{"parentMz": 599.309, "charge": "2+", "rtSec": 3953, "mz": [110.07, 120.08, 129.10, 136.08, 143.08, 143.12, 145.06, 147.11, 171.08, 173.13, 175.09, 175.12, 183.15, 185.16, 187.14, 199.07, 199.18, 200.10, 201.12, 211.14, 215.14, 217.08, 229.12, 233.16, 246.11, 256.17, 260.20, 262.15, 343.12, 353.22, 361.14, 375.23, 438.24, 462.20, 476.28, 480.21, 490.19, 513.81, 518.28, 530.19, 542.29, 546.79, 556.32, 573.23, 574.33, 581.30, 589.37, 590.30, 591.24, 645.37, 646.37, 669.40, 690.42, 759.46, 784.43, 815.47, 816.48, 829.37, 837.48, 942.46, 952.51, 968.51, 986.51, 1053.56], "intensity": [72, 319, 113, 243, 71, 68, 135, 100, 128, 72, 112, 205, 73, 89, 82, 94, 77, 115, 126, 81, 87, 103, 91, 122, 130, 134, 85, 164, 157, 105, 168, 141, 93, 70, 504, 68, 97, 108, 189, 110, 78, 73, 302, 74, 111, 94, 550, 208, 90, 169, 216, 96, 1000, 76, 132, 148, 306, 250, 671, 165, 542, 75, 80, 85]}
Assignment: SGTDFTLTISR
Probability correct: 99%
Mods: none
Monoisotopic mass: 1196.6037 Da
Intensity explained: 56%
Termini: one end was not made by the enzyme
Fragment annotation: imm F 120.08 | b2 145.06 | int. IS-CO 173.13 | y1 175.12 | int. TL-CO 187.14 | int. TD-H2O 199.07 | int. IS 201.12 | int. TL 215.14 | int. TD 217.08 | b3 246.11 | y2 262.15 | b4-H2O 343.12 | b4 361.14 | y3 375.23 | y4 476.28 | b5-H2O 490.19 | y9-H2O^2 518.28 | y10-H2O^2 546.79 | y5 589.37 | precursor-H2O^2 590.30 | b6-H2O 591.24 | y6 690.42 | y7 837.48 | y8 952.51 | y9 1053.56

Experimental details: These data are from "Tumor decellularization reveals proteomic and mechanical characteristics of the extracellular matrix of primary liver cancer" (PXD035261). The sample was obtained from Homo sapiens. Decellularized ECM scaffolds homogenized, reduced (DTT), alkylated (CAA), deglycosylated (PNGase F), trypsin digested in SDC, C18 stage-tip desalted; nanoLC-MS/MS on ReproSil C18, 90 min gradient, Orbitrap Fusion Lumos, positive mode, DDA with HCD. The protein sample was treated with trypsin for digestion. MS instrument: Orbitrap Fusion Lumos | fragmentation: HCD.